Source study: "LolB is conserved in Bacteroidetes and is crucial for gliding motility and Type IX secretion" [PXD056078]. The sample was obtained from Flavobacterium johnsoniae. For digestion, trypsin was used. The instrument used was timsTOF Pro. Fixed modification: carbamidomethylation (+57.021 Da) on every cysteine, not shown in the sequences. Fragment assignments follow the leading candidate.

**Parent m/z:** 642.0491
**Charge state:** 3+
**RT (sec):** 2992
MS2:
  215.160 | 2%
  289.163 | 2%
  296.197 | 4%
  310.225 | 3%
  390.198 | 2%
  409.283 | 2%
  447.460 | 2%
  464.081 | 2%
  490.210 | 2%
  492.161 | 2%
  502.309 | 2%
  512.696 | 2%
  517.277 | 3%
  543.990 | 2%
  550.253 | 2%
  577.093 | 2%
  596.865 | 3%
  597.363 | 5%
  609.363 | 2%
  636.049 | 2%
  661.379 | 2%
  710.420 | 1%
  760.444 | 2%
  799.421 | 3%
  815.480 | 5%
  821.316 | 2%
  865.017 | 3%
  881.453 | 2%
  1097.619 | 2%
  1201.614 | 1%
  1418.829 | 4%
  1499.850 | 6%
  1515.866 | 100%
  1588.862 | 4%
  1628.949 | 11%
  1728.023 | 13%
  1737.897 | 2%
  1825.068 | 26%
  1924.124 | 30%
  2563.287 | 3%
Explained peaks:
mz,ion
289.163,y3 +GGR
517.277,y5 +LD
596.865,y11^2
661.379,y12^2 +E
1418.829,y13 +P
1515.866,y14 +P
1628.949,y15 +I
1728.023,y16 +V
1825.068,y17 +P
296.197,b3 +VPV
409.283,b4 +I
636.049,p-H2O^3
Shortlist:
#1 VPVIPPELRPLVPLDGGR [0.99]
Mods: none
Molecular formula: C89H150N24O23
Calculated mass: 1923.1306 Da
Mass error: -2.6 ppm
Intensity explained: 64%
Bonds covered: 9 of 17
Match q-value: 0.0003
Protein: DNA-directed RNA polymerase subunit beta' (rpoC, A5FIJ4)
Residues: 263-280
Order not fixed by the main ion series: L8-P13, L14-D15, G16-R18